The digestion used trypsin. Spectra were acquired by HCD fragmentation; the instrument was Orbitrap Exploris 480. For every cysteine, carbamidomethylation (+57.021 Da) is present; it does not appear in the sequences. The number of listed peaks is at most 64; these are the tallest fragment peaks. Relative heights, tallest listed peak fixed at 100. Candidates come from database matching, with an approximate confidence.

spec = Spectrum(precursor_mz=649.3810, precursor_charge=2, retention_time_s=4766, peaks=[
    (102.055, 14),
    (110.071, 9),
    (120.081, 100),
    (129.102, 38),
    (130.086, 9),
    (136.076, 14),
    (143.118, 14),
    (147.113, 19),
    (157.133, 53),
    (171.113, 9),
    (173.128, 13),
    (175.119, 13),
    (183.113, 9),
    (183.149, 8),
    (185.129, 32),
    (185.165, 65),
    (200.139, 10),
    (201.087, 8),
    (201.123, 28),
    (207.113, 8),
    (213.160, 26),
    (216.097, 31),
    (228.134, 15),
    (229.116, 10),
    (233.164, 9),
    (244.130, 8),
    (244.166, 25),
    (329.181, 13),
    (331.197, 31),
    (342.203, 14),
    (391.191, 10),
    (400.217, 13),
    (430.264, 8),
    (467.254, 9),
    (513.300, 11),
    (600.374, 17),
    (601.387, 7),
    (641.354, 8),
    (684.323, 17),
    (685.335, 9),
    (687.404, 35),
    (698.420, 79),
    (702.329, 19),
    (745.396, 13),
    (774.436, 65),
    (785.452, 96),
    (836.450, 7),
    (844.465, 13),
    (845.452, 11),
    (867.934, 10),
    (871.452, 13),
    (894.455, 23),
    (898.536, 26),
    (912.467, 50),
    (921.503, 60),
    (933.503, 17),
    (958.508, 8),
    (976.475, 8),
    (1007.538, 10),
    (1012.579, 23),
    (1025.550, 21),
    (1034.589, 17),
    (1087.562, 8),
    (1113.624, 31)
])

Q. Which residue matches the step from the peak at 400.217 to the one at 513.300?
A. Peak-to-peak difference 113.083; matches leucine or isoleucine (L/I), residue mass 113.084.

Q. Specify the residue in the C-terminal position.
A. Residue: arginine (R).

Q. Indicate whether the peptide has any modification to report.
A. No modification to report.

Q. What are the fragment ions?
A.
102.055 imm. E
157.133 a(2)
175.119 y(1)
185.129 b(2)
329.181 internal ITN
400.217 b(4)
513.300 b(5)
698.420 y(6)
785.452 y(7)
898.536 y(8)
1012.579 y(9)
1113.624 y(10)

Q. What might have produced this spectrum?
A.
- AITNLSPAELIR: highly likely
Looks chimeric with: EVDKETPIIFSSGLVSPK/3 at m/z 649.35, with y(1) 147.113, b(2) 229.116, y(2) 244.166, y(3) 331.197, y(4) 430.264, y(6) 600.374, y(7) 687.404, b(6) 702.329, y(8) 774.436, b(8) 912.467, y(9) 921.503, b(9) 1025.550, y(10) 1034.589